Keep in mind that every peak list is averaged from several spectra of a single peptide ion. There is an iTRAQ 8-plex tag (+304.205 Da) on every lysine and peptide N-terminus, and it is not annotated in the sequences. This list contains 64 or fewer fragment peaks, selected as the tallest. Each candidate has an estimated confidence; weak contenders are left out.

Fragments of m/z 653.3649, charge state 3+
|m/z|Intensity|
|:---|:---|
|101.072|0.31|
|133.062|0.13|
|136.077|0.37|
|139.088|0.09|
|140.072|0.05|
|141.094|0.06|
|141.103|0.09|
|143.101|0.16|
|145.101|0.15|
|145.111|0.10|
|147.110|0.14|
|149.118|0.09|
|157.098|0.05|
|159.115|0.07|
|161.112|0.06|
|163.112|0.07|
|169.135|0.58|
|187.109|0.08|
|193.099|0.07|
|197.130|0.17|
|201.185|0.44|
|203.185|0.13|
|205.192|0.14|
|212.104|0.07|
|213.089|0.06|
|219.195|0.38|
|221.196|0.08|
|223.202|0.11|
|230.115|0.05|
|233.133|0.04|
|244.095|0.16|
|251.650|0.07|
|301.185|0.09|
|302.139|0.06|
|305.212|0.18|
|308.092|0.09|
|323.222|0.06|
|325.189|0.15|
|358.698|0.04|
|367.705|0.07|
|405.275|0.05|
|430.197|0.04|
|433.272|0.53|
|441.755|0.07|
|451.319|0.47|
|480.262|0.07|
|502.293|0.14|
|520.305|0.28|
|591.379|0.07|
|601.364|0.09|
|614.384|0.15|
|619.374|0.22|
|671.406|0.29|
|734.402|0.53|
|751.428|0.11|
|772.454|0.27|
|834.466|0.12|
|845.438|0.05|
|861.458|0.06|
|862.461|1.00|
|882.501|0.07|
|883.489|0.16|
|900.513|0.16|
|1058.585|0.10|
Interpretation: QSVDQPVQTGYK, probability 99%
Theoretical neutral mass: 1957.0730 Da; Explained intensity: 69%; Backbone bonds with an ion: 10 of 11; Protein: ATP synthase subunit alpha (atpA, P0ABB0); Stretches of unproven order: P6-V7
What each peak is: Imm-Q (101.072), Imm-Y (136.077), int. SV-CO (159.115), int. PV-CO (169.135), int. SV (187.109), int. PV (197.130), int. QT-H2O (212.104), int. QT (230.115), int. DQ (244.095), int. SVD (302.139), cleaved tag (305.212), int. QPV (325.189), a1 (405.275), int. SVDQ (430.197), b1 (433.272), y5-H2O++ (441.755), y1 (451.319), y10+++ (480.262), b2-H2O (502.293), b2 (520.305), a3 (591.379), b3-H2O (601.364), y2 (614.384), b3 (619.374), y3 (671.406), b4 (734.402), y4 (772.454), a5 (834.466), b5-NH3 (845.438), b5 (862.461), y5-H2O (882.501), y5-NH3 (883.489), y5 (900.513), b7 (1058.585)

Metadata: The biological material was derived from Escherichia coli. The fragments were produced by HCD.